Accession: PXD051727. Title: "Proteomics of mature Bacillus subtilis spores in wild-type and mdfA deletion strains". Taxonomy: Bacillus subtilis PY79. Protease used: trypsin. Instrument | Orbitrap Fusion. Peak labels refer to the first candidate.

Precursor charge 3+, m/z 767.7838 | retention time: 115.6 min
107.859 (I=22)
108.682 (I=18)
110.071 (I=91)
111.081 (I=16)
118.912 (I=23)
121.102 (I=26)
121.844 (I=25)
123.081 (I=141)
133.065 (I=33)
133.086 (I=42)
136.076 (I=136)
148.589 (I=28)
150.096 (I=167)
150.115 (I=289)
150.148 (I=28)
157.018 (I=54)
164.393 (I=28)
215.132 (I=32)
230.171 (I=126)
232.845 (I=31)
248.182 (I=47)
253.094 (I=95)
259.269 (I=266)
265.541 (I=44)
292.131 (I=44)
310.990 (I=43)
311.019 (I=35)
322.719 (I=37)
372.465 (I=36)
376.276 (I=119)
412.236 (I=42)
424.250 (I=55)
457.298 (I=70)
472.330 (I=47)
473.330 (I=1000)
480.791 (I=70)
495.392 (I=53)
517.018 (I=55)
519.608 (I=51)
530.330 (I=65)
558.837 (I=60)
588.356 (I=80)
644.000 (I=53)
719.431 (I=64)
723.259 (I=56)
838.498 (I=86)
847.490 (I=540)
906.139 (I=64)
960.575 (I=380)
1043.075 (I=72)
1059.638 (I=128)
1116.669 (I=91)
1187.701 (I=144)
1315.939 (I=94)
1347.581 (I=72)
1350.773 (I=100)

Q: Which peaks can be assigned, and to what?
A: 376.276 [y1] | 473.330 [y2] | 588.356 [y3] | 838.498 [y5] | 457.298 [b2] | 719.431 [b4] | 847.490 [b6] | 960.575 [b7] | 1059.638 [b8] | 1116.669 [b9] | 1187.701 [b10] | 1350.773 [b11] | 253.094 [HD internal] | 292.131 [YAG internal] | 110.071 [imm(H)] | 136.076 [imm(Y)] | 230.171 [tag ion]

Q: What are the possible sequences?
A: [TMT6plex]-LNVYAGLVGAYIIHDPK[TMT6plex]
Assignment confidence: confident

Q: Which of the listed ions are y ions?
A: y1, y2, y3 and y5.